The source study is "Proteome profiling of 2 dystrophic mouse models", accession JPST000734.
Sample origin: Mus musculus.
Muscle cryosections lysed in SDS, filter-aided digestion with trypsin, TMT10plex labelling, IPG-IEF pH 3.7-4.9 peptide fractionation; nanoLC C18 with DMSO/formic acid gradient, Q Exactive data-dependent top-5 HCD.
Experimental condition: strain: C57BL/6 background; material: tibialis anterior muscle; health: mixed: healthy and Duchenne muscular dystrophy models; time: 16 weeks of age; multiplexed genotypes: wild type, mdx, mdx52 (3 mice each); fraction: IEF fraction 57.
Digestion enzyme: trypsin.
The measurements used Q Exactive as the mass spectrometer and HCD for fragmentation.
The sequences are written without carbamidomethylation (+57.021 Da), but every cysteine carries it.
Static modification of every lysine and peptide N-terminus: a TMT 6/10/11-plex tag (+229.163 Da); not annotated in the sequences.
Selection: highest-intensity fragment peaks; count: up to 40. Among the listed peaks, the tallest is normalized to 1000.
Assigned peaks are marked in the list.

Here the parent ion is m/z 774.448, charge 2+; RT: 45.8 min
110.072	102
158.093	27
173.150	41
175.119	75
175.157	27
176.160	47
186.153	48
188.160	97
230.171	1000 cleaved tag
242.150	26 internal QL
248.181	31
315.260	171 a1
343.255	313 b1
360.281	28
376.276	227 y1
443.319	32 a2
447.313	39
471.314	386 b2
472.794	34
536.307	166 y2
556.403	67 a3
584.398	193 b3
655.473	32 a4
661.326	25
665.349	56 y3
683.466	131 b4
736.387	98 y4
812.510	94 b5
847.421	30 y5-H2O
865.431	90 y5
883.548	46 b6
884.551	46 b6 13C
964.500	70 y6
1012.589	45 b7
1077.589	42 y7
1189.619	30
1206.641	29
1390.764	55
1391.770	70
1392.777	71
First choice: LQLVEAECK
How sure: very high, 99%
Lower-ranked matches: nothing close
Share of listed intensity explained: 79%; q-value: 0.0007; Protein match: Rab GTPase-activating protein 1 (Rabgap1, A2AWA9); Protein positions: 1014-1022; Taxon: Mus musculus; Observed mass: 1546.881 Da